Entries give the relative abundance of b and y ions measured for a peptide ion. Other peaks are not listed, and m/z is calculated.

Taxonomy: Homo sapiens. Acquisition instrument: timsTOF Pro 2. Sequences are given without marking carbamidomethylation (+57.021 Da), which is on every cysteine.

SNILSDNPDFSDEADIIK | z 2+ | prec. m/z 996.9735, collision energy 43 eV
315.1663 100 b3
373.2809 87 y3
428.2504 53 b4
488.3079 86 y4
515.2824 81 b5
630.3093 58 b6
688.3876 41 y6
744.3522 48 b7
803.4146 41 y7
890.4465 46 y8
1037.5150 56 y9
1103.5004 51 b10
1249.5947 44 y11
1678.7806 42 y15

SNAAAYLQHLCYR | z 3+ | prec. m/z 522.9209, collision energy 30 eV
273.1194 31 b3
338.1823 53 y2
438.7109 62 y6²⁺
495.2529 52 y7²⁺
498.2129 29 y3
576.7846 46 y8²⁺
611.2970 10 y4
612.3032 67 y9²⁺
647.8217 46 y10²⁺
683.3403 48 y11²⁺
691.3409 26 b7
740.3617 45 y12²⁺
748.3559 100 y5
876.4145 18 y6
989.4985 21 y7
1223.5990 19 y9

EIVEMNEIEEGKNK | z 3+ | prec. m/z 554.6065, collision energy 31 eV
243.1339 52 b2
261.1557 73 y2
342.2024 17 b3
446.2722 58 y4
471.2449 50 b4
530.7671 60 y9²⁺
575.3148 78 y5
596.2874 100 y10²⁺
660.8087 33 y11²⁺
704.3574 69 y6
710.3428 73 y12²⁺
817.4414 45 y7
845.3710 35 b7
946.4840 60 y8
1060.5270 41 y9
1191.5674 43 y10
1320.6100 28 y11

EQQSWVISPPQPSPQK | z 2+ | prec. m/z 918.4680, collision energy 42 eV
372.2242 34 y3
473.1991 79 b4
556.3090 100 y5
659.2784 44 b5
684.3675 43 y6
758.3468 44 b6
781.4203 64 y7
871.4308 43 b7
878.4730 28 y8
958.4629 73 b8
965.5051 49 y9
1078.5891 42 y10
1177.6576 37 y11
1280.6270 36 b11

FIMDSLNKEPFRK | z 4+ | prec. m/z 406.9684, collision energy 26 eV
274.1712 100 y4²⁺
450.2823 26 y3
459.7614 74 y7²⁺
547.3351 66 y4
588.2919 23 b10²⁺
617.3329 61 y10²⁺
676.3777 58 y5
682.8532 58 y11²⁺
804.4727 56 y6

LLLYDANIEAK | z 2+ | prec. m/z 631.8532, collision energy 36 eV
227.1754 24 b2
340.2595 59 b3
347.1925 50 y3
460.2766 61 y4
645.3566 90 y6
760.3835 99 y7
803.4298 30 b7
923.4469 100 y8
1036.5310 87 y9
1149.6150 52 y10

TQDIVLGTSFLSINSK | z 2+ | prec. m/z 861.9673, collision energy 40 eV
230.1135 83 b2
345.1405 74 b3
348.1877 26 y3
458.2245 100 b4
548.3038 69 y5
557.2930 44 b5
661.3879 54 y6
670.3770 24 b6
895.4883 64 y8
996.5360 21 y9
1053.5575 73 y10
1166.6416 23 y11
1265.7100 5 y12
1493.8210 36 y14